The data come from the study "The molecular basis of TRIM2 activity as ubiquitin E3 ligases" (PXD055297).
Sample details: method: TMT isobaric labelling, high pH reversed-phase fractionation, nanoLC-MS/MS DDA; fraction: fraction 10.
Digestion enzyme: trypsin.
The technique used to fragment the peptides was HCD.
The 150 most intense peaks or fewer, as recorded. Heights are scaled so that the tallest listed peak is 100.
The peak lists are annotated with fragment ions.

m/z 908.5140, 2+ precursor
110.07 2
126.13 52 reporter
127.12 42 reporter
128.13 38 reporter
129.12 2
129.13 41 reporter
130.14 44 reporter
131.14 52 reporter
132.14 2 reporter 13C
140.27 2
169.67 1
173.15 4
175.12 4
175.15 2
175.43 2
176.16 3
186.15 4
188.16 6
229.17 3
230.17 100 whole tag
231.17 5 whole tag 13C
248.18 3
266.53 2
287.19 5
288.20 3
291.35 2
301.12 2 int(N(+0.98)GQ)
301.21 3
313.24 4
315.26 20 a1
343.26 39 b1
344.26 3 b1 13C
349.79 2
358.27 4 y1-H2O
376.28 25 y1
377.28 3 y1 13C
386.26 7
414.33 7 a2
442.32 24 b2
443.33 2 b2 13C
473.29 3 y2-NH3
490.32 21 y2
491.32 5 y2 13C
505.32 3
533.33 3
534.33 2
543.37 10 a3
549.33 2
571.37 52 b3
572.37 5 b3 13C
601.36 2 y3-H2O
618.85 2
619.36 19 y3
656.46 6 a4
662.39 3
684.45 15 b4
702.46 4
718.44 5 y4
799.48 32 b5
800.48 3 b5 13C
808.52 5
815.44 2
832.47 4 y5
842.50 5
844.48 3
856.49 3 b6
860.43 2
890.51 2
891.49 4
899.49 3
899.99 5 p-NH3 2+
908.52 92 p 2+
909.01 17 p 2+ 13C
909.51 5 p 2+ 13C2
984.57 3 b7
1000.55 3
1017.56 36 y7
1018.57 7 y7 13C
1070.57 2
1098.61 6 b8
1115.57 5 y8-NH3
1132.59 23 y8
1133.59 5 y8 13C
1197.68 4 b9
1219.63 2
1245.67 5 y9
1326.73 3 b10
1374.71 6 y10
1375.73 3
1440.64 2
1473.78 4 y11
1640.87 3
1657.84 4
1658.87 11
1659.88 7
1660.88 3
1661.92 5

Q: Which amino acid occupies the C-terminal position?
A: Lysine, K.

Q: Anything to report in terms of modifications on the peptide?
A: Yes. To be listed: a TMT 6/10/11-plex tag on the N-terminus, deamidation on N5 and a TMT 6/10/11-plex tag on K12.

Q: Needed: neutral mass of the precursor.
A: Computed: 1815.013 Da. Method: (m/z − 1.00728) × 2.

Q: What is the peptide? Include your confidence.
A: {"(+229.16)-LVEIN(+0.98)GQNVENK(+229.16)": "99%"}

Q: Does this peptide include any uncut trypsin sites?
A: None present.

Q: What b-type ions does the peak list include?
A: b1, b2, b3, b4, b5, b6, b7, b8, b9 and b10.